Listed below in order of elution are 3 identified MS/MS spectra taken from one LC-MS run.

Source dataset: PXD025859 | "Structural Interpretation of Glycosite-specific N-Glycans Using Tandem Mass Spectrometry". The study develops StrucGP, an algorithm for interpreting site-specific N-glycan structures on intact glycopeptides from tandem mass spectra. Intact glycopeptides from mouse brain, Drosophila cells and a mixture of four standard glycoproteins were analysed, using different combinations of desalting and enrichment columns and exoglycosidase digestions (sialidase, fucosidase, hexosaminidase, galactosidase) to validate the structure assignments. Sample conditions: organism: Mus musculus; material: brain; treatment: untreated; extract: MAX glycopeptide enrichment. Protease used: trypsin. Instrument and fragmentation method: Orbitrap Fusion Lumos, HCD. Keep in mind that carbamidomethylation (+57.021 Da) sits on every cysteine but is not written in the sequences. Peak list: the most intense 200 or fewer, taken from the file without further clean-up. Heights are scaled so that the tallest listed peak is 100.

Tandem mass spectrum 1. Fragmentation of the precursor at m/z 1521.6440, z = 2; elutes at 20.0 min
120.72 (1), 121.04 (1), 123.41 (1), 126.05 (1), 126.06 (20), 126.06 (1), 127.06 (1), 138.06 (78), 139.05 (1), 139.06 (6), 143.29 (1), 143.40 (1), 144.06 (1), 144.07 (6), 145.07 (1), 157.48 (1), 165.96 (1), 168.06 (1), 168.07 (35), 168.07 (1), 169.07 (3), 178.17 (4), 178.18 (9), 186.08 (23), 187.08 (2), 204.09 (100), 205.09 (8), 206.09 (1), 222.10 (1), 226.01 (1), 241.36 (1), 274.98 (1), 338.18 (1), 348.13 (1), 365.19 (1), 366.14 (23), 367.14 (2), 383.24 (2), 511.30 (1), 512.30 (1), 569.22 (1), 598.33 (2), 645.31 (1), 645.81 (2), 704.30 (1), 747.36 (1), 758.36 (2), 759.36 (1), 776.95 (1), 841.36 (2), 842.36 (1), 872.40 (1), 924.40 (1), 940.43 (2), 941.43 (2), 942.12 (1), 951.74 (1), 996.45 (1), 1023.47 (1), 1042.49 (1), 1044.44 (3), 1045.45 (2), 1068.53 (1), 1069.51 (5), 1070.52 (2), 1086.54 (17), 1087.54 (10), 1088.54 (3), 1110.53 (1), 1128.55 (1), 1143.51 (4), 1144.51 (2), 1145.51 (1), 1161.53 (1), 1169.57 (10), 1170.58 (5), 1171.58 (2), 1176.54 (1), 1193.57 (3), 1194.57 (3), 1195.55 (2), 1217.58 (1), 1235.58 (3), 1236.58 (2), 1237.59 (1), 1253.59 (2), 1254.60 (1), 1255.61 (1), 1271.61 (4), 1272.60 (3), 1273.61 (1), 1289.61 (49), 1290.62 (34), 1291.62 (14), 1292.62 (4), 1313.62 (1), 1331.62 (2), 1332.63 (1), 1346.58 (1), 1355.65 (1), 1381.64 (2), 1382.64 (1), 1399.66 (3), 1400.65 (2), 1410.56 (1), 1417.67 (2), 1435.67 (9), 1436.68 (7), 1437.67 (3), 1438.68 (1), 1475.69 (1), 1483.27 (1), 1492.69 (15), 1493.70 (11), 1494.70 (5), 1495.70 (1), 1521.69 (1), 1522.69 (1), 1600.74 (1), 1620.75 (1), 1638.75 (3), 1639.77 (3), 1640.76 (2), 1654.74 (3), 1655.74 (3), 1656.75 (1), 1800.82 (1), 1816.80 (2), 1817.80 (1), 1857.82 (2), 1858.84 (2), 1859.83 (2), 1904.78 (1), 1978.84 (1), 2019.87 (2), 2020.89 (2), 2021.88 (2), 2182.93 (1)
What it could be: {"TLNCSGAHVK with an N-glycan of about 1956 Da, composition not settled": "highly likely, 90%"}
Measured neutral mass: 3041.273 Da
Fragment matches: y3 +HVK at 383.24; y6 +SGA at 598.33; y7 +C at 758.36; b8 at 841.36; b9 +V at 940.43; HexNAc fragment at 138.06; HexNAc fragment at 144.07; HexNAc-2H2O at 168.07; HexNAc-H2O at 186.08; HexNAc at 204.09; HexHexNAc at 366.14; Y1++ at 645.31; Y0 at 1086.54; Y1 at 1289.61; Y1+Fuc at 1435.67; Y2 at 1492.69; Y2+Fuc at 1638.75; Y3 at 1654.74; Y4 at 1816.80; Y5 at 1978.84; internal GAHV at 365.19; HexNAc fragment M+1 at 139.06; HexNAc fragment M+1 at 145.07; HexNAc-2H2O M+1 at 169.07; HexNAc-H2O M+1 at 187.08; HexNAc M+1 at 205.09; HexNAc M+2 at 206.09; HexHexNAc M+1 at 367.14; Y1++ M+1 at 645.81; y7 M+1 at 759.36; b8 M+1 at 842.36; b9 M+1 at 941.43; Y0 M+1 at 1087.54; Y0 M+2 at 1088.54; Y1 M+1 at 1290.62; Y1 M+2 at 1291.62; Y1 M+3 at 1292.62; Y1+Fuc M+1 at 1436.68; Y2 M+1 at 1493.70; Y2 M+2 at 1494.70; Y2 M+3 at 1495.70; Y2+Fuc M+1 at 1639.77; Y2+Fuc M+2 at 1640.76; Y3 M+1 at 1655.74; Y3 M+2 at 1656.75; Y4 M+1 at 1817.80

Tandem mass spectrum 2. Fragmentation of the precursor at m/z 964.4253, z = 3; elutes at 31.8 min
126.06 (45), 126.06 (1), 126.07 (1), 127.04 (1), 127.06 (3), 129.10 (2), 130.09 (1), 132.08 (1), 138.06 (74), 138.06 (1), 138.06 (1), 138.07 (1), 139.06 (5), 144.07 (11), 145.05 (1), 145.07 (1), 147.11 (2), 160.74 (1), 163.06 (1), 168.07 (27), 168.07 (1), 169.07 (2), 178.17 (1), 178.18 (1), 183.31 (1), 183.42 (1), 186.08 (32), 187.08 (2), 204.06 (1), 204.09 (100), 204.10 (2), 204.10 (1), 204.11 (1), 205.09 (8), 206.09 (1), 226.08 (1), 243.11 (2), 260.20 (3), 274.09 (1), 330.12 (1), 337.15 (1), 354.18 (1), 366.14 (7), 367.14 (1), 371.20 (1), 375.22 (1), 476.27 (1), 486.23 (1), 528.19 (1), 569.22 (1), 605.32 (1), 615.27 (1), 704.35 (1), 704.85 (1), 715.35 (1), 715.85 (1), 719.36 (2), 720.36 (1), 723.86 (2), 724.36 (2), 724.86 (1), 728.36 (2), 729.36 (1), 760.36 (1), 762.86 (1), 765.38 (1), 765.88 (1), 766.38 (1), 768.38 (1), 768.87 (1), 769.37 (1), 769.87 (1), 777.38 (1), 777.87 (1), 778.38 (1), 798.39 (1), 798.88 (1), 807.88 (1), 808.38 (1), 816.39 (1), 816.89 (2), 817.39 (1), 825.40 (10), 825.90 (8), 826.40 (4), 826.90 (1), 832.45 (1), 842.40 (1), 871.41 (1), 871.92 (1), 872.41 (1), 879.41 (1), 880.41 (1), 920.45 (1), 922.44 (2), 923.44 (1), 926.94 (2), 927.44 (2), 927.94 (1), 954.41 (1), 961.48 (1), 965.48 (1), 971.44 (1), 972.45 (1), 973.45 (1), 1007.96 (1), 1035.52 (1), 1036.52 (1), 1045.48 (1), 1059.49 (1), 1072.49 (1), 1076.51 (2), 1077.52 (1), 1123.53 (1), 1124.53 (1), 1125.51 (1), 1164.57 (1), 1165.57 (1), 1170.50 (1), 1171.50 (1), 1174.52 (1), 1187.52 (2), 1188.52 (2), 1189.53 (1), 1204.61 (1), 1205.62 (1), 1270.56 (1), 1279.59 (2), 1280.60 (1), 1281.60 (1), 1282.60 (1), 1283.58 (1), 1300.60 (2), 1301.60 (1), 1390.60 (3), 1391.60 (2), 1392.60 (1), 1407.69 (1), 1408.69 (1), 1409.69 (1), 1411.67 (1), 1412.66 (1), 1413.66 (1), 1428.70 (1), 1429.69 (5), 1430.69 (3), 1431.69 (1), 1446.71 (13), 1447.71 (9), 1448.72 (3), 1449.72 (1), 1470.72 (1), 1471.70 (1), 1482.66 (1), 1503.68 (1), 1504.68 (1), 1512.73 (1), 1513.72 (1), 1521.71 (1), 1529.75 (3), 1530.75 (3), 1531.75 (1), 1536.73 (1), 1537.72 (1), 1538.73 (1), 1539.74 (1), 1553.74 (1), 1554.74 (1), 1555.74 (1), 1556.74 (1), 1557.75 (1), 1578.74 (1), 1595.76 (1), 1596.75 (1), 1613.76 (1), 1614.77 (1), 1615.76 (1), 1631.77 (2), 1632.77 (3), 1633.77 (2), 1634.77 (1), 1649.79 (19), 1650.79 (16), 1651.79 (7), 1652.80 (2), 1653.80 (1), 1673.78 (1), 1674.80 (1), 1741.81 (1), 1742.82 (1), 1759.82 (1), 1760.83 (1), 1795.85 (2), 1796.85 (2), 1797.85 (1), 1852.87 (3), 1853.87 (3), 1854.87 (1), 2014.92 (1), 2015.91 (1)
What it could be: {"NQKDEINETDLK plus an N-glycan near 1445 Da; its composition is open": "highly likely, 90%"}
Measured neutral mass: 2890.254 Da
Fragment matches: y1 +K at 147.11; y2 +L at 260.20; y4 +TD at 476.27; y5 +E at 605.32; y6 +N at 719.36; y8 +EI at 961.48; y9 +D at 1076.51; b2 +NQ at 243.11; b4 +KD at 486.23; b5 +E at 615.27; b6 +I at 728.36; b8 +NE at 971.44; b10 +TD at 1187.52; b11 +L at 1300.60; y1-H2O at 129.10; b2-NH3 at 226.08; HexNAc fragment at 138.06; HexNAc fragment at 144.07; HexNAc-2H2O at 168.07; HexNAc-H2O at 186.08; HexNAc at 204.09; HexHexNAc at 366.14; Y0++ at 723.86; Y1++ at 825.40; Y2++ at 926.94; Y0 at 1446.71; Y1 at 1649.79; Y1+Fuc at 1795.85; Y2 at 1852.87; HexNAc fragment M+1 at 145.07; HexNAc-2H2O M+1 at 169.07; HexNAc-H2O M+1 at 187.08; HexHexNAc M+1 at 367.14; y6 M+1 at 720.36; Y0++ M+1 at 724.36; Y0++ M+2 at 724.86; b6 M+1 at 729.36; Y1++ M+1 at 825.90; Y1++ M+2 at 826.40; Y1++ M+3 at 826.90; Y2++ M+1 at 927.44; Y2++ M+2 at 927.94; b8 M+1 at 972.45; y9 M+1 at 1077.52; b10 M+1 at 1188.52; b10 M+2 at 1189.53; b11 M+1 at 1301.60; Y0 M+1 at 1447.71; Y0 M+2 at 1448.72; Y0 M+3 at 1449.72; Y1 M+1 at 1650.79; Y1 M+2 at 1651.79; Y1 M+3 at 1652.80; Y1+Fuc M+1 at 1796.85; Y1+Fuc M+2 at 1797.85; Y2 M+1 at 1853.87; Y2 M+2 at 1854.87

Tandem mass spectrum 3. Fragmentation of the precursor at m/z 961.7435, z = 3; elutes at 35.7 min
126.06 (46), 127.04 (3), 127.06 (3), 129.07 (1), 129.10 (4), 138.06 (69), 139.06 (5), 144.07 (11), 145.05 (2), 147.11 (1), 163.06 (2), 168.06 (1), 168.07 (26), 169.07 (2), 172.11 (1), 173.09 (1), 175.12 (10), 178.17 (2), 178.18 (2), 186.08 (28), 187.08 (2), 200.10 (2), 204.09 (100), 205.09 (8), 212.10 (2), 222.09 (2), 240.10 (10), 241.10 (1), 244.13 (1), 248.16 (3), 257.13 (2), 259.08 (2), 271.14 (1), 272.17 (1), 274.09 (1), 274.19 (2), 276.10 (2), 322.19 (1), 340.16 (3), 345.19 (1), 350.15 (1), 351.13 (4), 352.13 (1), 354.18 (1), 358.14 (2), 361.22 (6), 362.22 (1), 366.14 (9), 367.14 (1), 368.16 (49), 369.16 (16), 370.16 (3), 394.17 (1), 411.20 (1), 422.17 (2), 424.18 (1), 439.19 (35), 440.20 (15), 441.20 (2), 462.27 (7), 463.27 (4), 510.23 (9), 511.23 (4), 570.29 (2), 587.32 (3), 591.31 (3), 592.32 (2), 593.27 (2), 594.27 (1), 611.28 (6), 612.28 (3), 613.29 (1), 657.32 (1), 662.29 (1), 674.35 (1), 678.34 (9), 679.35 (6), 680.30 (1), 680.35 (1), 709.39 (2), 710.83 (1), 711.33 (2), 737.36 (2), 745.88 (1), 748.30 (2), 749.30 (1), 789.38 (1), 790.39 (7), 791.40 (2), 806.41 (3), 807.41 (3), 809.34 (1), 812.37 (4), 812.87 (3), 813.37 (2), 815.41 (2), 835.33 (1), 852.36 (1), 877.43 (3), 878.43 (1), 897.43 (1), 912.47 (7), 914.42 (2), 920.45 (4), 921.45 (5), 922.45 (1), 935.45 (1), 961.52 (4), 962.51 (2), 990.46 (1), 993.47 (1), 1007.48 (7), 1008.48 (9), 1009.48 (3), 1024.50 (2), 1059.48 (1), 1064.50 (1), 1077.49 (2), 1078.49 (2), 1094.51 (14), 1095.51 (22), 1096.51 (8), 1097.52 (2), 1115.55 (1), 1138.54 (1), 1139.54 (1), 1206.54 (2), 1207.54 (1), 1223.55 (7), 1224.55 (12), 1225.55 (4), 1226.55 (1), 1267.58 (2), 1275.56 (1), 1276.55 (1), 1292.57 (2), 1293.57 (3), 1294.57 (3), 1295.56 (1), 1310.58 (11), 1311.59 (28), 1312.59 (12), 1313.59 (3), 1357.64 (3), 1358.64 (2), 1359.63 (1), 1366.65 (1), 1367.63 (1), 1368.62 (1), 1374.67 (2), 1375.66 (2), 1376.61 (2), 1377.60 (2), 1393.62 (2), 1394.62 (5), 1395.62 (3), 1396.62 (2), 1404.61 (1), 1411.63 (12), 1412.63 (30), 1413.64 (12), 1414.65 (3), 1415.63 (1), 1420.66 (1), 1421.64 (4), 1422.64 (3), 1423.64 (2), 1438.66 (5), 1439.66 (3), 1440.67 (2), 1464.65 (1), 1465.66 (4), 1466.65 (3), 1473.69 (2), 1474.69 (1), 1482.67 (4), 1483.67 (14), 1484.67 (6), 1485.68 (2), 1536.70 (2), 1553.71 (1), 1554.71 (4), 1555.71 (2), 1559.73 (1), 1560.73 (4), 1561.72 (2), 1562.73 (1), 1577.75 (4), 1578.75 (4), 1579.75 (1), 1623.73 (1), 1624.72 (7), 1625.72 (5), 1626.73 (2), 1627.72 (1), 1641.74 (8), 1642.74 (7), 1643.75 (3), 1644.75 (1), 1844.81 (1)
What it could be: {"QM[+15.9949]VENFSPNQTK with an N-glycan of about 1445 Da, composition not settled": "highly likely, 90%"}
Measured neutral mass: 2882.209 Da
Fragment matches: y1 +K at 147.11; y2 +T at 248.16; y5 +PNQ at 587.32; b2 +QM[+15.9949] at 276.10; b11 at 1292.57; y1-H2O at 129.10; y5-NH3 at 570.29; y11-NH3 at 1293.57; b2-CH4SO at 212.10; b2-NH3 at 259.08; b3-NH3 at 358.14; b6-NH3 at 748.30; HexNAc fragment at 138.06; HexNAc fragment at 144.07; HexNAc-2H2O at 168.07; HexNAc-H2O at 186.08; HexNAc at 204.09; HexHexNAc at 366.14; Y0 at 1438.66; Y1 at 1641.74; internal PNQ at 340.16; HexNAc fragment M+1 at 139.06; HexNAc-2H2O M+1 at 169.07; HexNAc-H2O M+1 at 187.08; HexNAc M+1 at 205.09; HexHexNAc M+1 at 367.14; b6-NH3 M+1 at 749.30; y11-NH3 M+1 at 1294.57; y11-NH3 M+2 at 1295.56; Y0 M+1 at 1439.66; Y0 M+2 at 1440.67; Y1 M+1 at 1642.74; Y1 M+2 at 1643.75; Y1 M+3 at 1644.75